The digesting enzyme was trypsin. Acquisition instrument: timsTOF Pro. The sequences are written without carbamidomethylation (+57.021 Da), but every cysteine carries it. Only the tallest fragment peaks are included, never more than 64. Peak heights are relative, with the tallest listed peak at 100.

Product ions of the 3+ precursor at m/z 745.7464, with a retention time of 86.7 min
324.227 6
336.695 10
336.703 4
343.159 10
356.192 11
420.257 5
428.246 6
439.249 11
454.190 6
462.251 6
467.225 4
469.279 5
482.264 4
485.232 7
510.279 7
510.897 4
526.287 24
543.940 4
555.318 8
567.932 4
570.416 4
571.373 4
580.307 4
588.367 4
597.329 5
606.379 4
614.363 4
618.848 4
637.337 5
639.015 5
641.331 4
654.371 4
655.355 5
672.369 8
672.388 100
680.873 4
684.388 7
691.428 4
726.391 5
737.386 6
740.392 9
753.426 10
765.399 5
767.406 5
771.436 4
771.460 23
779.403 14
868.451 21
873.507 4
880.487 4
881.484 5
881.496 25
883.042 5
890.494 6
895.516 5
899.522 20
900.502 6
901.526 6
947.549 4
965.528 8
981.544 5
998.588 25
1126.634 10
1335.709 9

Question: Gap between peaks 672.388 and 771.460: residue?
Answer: Gap 99.072: valine (V), residue mass 99.068.

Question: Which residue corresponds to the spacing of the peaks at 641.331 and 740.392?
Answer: The match is valine (V): gap 99.061, residue mass 99.068.

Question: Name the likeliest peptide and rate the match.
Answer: DGVALQGVGALQQVQVPIIDSK [0.99]

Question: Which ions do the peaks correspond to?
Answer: 462.25 = y4; 672.39 = y6; 336.70 = y6 2+; 771.46 = y7; 899.52 = y8; 998.59 = y9; 1126.63 = y10; 684.39 = y12 2+; 890.49 = y17 2+; 343.16 = b4; 641.33 = b7; 740.39 = b8; 868.45 = b10; 981.54 = b11; 654.37 = y6-H2O; 655.36 = y6-NH3; 881.50 = y8-H2O; 555.32 = y10-NH3 2+; 618.85 = y11-H2O 2+; 779.40 = b9-H2O; 324.23 = internal-PII; 356.19 = internal-QQV; 469.28 = internal-LQQV; 526.29 = internal-PIIDS

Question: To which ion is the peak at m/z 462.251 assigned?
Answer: The peak at m/z 462.251 belongs to y4, i.e. the last 4 residues (IDSK), charge 1+.

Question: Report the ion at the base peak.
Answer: At m/z 672.388: y6, corresponding to the last 6 residues (PIIDSK), charge 1+.

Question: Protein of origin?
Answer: Serine protease 33-like isoform X1 (LOC113111998, A0A6P6QIR8, Carassius auratus), residues 168 to 189.

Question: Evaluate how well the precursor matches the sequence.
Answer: Using the theoretical m/z of 745.7496, one obtains an error of -4.3 ppm.